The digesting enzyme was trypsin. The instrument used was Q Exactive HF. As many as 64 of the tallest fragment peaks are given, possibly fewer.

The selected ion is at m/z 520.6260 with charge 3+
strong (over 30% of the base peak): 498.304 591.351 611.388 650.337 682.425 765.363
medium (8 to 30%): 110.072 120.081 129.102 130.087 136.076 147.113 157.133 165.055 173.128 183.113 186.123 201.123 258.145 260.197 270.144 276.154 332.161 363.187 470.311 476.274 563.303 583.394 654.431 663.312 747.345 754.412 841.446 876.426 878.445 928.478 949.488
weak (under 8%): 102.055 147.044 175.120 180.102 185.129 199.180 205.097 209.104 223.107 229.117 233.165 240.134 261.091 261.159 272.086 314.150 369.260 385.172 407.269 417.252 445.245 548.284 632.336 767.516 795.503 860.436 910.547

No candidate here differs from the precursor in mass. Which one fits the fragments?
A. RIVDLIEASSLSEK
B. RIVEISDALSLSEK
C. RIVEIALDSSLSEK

The peptide is RIVEIALDSSLSEK (C). The matched b and y ions number 8 for A, 9 for B and 14 for C.

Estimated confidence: firm, 99%
Peak identities:
b4 498.304
b6 682.425
b5 611.388
y7 765.363
y6 650.337
y1-H2O 129.102
a6 654.431
y3 363.187
y8 878.445
y1 147.113
a5 583.394
internal IA-CO 157.133
y1-NH3 130.087
y4 476.274
y5 563.303
y7-H2O 747.345
y2 276.154
y2-H2O 258.145
a4 470.311
y9 949.488
b3 369.260
internal IA 185.129
internal VE 229.117
y8-H2O 860.436
immonium E 102.055
a7 767.516
b7 795.503
Another precursor seems to contribute: LSSYPSFIK (2+, m/z 521.29): b2 201.123, y2 260.197, y5 591.351, y6 754.412, y7 841.446, y8 928.478